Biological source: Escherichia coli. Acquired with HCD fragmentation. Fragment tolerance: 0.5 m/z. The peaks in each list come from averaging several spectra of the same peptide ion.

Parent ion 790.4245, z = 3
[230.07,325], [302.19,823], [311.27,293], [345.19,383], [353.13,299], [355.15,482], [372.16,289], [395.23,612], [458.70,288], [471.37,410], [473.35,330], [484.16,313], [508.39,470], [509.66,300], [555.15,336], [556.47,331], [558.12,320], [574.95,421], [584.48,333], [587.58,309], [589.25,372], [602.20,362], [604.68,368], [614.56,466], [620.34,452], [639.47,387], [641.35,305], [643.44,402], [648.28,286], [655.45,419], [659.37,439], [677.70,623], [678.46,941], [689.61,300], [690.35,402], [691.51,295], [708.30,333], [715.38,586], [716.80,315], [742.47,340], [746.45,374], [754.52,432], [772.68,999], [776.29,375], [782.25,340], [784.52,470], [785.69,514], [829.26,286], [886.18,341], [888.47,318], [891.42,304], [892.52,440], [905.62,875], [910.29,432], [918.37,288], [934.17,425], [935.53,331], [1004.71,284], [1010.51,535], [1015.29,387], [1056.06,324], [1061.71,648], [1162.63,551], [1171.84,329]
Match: GLMVSFGNSSGAVTGVNLGIL[Label:13C(6)]NQK (high, 90%)
Chemical formula: C96[13C]6H171N29O33S | Backbone bonds with an ion: 9 of 23 | Source protein: Quinone oxidoreductase 1 (qorA, P28304) | Protein positions: 233-256 | Species: Escherichia coli | Order not fixed by the main ion series: G1-M3, V4-A12, N17-L18, L21-K24
Labelled peaks:
[230.07,325] (n/a), [302.19,823] (b(3)), [311.27,293] (y(5)^2), [345.19,383] (n/a), [353.13,299] (n/a), [355.15,482] (n/a), [372.16,289] (y(3)-NH3), [395.23,612] (n/a), [458.70,288] (n/a), [471.37,410] (n/a), [473.35,330] (n/a), [484.16,313] (n/a), [508.39,470] (y(4)), [509.66,300] (n/a), [555.15,336] (b(12)^2), [556.47,331] (n/a), [558.12,320] (n/a), [574.95,421] (n/a), [584.48,333] (n/a), [587.58,309] (n/a), [589.25,372] (n/a), [602.20,362] (n/a), [604.68,368] (b(13)^2), [614.56,466] (n/a), [620.34,452] (n/a), [639.47,387] (n/a), [641.35,305] (n/a), [643.44,402] (n/a), [648.28,286] (n/a), [655.45,419] (n/a), [659.37,439] (n/a), [677.70,623] (n/a), [678.46,941] (y(6)), [689.61,300] (n/a), [690.35,402] (n/a), [691.51,295] (n/a), [708.30,333] (n/a), [715.38,586] (n/a), [716.80,315] (n/a), [742.47,340] (n/a), [746.45,374] (n/a), [754.52,432] (n/a), [772.68,999] (n/a), [776.29,375] (n/a), [782.25,340] (n/a), [784.52,470] (prec-H2O^3), [785.69,514] (n/a), [829.26,286] (n/a), [886.18,341] (n/a), [888.47,318] (n/a), [891.42,304] (n/a), [892.52,440] (n/a), [905.62,875] (y(8)), [910.29,432] (n/a), [918.37,288] (n/a), [934.17,425] (n/a), [935.53,331] (n/a), [1004.71,284] (y(9)), [1010.51,535] (n/a), [1015.29,387] (n/a), [1056.06,324] (n/a), [1061.71,648] (y(10)), [1162.63,551] (y(11)), [1171.84,329] (n/a)